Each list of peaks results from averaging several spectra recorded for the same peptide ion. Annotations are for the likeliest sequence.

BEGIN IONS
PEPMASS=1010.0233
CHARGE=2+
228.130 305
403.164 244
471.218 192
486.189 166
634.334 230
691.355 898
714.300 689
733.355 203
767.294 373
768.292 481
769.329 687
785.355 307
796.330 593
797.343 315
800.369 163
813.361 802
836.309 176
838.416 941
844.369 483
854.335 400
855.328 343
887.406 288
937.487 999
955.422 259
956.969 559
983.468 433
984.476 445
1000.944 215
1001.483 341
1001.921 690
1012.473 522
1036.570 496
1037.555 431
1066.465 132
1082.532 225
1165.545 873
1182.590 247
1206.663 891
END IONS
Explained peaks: 634.334 [y6] | 691.355 [y7 +G] | 838.416 [y8 +F] | 937.487 [y9 +V] | 1036.570 [y10 +V] | 1206.663 [y12 +GI] | 228.130 [b2 +NL] | 471.218 [b4 +EN] | 714.300 [b6 +EN] | 813.361 [b7 +V] | 983.468 [b9 +GI] | 1082.532 [b10 +V] | 796.330 [b7-NH3] | 1001.483 [p-NH3^2] | 797.343 [b7-NH3+i] | 984.476 [b9+i]
Proposed peptides: {"NLENENVGIVVFGSDTAIK": 0.99}
Mods: none | Calculated mass: 2018.0320 Da | Share of listed intensity explained: 52% | Backbone bonds with an ion: 9 of 18 | Source protein: ATP synthase subunit alpha, mitochondrial (ATPA, P05494) | Protein positions: 67-85 | Organism: Zea mays

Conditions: Species of origin: Zea mays. Fragmentation used: CID.